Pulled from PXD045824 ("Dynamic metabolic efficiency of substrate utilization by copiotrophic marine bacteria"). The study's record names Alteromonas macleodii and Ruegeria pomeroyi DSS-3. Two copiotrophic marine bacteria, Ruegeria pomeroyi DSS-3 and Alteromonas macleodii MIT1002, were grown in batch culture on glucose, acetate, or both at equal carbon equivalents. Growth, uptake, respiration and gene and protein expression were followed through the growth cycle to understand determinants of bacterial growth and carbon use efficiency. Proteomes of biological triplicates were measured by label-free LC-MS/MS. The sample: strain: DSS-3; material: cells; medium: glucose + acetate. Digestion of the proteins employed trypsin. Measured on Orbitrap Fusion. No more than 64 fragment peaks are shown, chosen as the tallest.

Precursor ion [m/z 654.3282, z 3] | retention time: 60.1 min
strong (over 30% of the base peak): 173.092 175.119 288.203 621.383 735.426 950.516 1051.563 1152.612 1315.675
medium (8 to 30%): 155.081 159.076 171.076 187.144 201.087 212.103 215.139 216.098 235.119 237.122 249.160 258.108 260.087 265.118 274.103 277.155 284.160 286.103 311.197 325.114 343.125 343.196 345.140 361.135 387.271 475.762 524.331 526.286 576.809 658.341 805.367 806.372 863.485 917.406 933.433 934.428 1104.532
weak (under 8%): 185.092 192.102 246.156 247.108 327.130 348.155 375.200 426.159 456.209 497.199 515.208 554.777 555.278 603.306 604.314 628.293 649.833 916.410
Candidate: ATGDSTLYTTSQNPHVIR
Est. probability: 99%
Modified residues: none; Molecular formula: C83H133N25O30; Monoisotopic mass: 1959.9650 Da; Explained intensity: 74%; Source protein: Carbon monoxide dehydrogenase, large subunit (coxL-1, Q5LT95); Location: 214-231; Measured neutral mass: 1959.963 Da; Residues whose order the peaks leave open: A1-T2, G3-D4, S5-L7
Labelled peaks: b2-H2O = 155.081, internal-TG = 159.076, b2 = 173.092, y1 = 175.119, internal-TL-CO = 187.144, b3-H2O = 212.103, internal-TL = 215.139, internal-SQ = 216.098, internal-PH = 235.119, internal-YT-CO = 237.122, internal-YT-H2O = 247.108, internal-LY-CO = 249.160, internal-GDS = 260.087, internal-YT = 265.118, internal-TGD = 274.103, internal-LY = 277.155, y2 = 288.203, y5²⁺ = 311.197, b4-H2O = 327.130, b4 = 345.140, internal-TGDS = 361.135, y3 = 387.271, y8²⁺ = 475.762, b6-H2O = 515.208, y4 = 524.331, y9²⁺ = 526.286, y10²⁺ = 576.809, y5 = 621.383, b7-H2O = 628.293, y11-NH3²⁺ = 649.833, y11²⁺ = 658.341, y6 = 735.426, y7 = 863.485, y8 = 950.516, y9 = 1051.563, y10 = 1152.612, y11 = 1315.675